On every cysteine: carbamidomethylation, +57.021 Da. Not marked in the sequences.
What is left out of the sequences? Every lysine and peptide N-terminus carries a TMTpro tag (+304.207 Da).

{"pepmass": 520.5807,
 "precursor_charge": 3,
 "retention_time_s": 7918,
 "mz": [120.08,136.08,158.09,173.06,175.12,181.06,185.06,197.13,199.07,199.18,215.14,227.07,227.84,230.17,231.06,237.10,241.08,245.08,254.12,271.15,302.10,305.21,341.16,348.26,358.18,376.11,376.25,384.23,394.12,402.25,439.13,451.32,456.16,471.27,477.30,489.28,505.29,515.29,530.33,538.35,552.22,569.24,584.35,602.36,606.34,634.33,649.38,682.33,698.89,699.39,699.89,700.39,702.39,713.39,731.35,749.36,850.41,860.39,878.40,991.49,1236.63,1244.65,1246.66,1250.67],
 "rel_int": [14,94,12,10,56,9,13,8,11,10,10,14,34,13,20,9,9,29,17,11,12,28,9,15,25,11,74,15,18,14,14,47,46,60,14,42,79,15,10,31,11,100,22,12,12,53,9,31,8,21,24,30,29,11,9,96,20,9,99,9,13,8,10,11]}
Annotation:
  569.24 y4
  878.40 b5
  749.36 b4
  505.29 b2
  376.25 b1
  471.27 y4-H3PO4
  634.33 b3
  456.16 y3
  682.33 y5
  245.08 int ED
  305.21 cleaved tag
  358.18 y3-H3PO4
  584.35 y5-H3PO4
  850.41 a5
  384.23 int LNR
  348.26 a1
  227.07 int ED-H2O
  439.13 y3-NH3
  477.30 a2
  606.34 a3
  271.15 int NR
  552.22 y4-NH3
  713.39 y6-H3PO4
  860.39 b5-H2O
  731.35 b4-H2O
  991.49 b6
Potential peptides:
1. AEEDEILNRS[Phospho] | 0.99
Mods: phosphorylation on S10
Formula: C55[13C]7H104N15[15N]2O27P
Precursor error: +0.1 ppm
Matched intensity: 55%
Cleavages seen: 7 of 9
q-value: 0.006
Source protein: Calnexin (CANX, P27824)
Location: 574-583
Measured neutral mass: 1558.720 Da
Peptide ends: one end was not made by the enzyme
Residues whose order the peaks leave open: N8-S10

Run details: The specimen is from Homo sapiens. Recorded for this sample: method: TMTpro 18-plex, Orbitrap HCD MS2. The digesting enzyme was trypsin. Spectra were acquired by HCD fragmentation.